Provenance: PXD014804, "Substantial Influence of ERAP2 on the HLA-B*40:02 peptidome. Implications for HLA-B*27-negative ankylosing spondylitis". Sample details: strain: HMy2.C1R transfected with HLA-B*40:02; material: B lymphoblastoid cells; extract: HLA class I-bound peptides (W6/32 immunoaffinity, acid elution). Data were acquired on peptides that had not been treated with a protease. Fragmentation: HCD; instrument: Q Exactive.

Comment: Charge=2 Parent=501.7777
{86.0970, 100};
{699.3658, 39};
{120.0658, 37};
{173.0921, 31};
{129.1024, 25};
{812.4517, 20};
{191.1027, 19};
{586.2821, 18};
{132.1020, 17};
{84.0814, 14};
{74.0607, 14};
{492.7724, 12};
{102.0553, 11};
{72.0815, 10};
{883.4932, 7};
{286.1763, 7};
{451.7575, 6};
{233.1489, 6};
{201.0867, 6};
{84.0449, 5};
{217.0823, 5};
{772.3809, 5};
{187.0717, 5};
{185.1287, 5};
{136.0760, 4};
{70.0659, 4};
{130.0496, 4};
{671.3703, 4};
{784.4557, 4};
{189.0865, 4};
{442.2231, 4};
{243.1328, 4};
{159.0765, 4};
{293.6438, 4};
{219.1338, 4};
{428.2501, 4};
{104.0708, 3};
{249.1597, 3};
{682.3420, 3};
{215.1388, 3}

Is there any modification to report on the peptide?
Modifications to report: none.

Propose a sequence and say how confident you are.
KEAEQILAT
Estimated probability: 0.99

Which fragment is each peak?
imm. T (74.0607), imm. E-H2O (84.0449), imm. K-NH3 (84.0814), imm. L/I (86.0970), y1-H2O (102.0553), y1 (120.0658), y2-H2O (173.0921), internal LA (185.1287), y2 (191.1027), internal EA (201.0867), y3-H2O (286.1763), b5^2 (293.6438), p-H2O^2 (492.7724), b5 (586.2821), a6 (671.3703), b6-NH3 (682.3420), b6 (699.3658), a7 (784.4557), b7 (812.4517), b8 (883.4932)

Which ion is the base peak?
m/z: 86.0970 | Ion: imm. L/I | Description: the immonium ion of leucine or isoleucine

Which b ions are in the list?
b5, b6, b7 and b8.